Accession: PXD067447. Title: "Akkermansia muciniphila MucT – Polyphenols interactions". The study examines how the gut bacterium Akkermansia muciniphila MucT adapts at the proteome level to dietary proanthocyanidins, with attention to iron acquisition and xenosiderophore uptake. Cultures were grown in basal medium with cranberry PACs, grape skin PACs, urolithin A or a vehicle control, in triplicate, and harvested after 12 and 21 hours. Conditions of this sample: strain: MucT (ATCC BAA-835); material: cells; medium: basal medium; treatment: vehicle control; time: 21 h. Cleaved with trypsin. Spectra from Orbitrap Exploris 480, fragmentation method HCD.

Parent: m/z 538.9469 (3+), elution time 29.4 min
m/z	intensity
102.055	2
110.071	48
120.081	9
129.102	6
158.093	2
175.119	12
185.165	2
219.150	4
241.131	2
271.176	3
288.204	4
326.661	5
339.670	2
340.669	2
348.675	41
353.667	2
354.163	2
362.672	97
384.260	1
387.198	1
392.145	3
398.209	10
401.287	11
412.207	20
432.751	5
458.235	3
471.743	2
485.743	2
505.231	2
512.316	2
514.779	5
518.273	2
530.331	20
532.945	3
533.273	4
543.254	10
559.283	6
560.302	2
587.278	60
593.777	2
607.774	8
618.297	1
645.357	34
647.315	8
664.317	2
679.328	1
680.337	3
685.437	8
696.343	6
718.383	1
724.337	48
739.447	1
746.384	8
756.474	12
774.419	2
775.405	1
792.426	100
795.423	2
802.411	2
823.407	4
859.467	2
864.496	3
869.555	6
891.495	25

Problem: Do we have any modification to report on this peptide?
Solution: The answer is no.

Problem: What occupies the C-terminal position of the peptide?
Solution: R (arginine).

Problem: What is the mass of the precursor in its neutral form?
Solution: The expression (m/z − 1.00728) × 3 evaluates to 1613.819 Da.

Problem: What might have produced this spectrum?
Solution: TREAEHVFDELLR (prob. 0.99)

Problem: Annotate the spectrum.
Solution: 102.055 immonium E, 110.071 immonium H, 120.081 immonium F, 158.093 y1-NH3, 175.119 y1, 241.131 b2-NH3, 271.176 y2-NH3, 288.204 y2, 353.667 b6-H2O(2+), 354.163 b6-NH3(2+), 362.672 b6(2+), 384.260 y3-NH3, 387.198 b3, 392.145 int(FDE), 401.287 y3, 412.207 b7(2+), 458.235 b4, 485.743 b8(2+), 505.231 int(FDEL), 512.316 y4-H2O, 514.779 y8(2+), 530.331 y4, 532.945 prec-H2O(3+), 533.273 prec-NH3(3+), 543.254 b9(2+), 559.283 a5, 587.278 b5, 607.774 b10(2+), 645.357 y5, 664.317 b11(2+), 696.343 a6, 724.337 b6, 774.419 y6-H2O, 775.405 y6-NH3, 792.426 y6, 823.407 b7, 891.495 y7
Looks chimeric with: KFGGQEVIAGNIIIR, 3+, precursor 538.98. Ions: 518.273 b5, 647.315 b6, 685.437 y6, 746.384 b7, 756.474 y7, 859.467 b8, 869.555 y8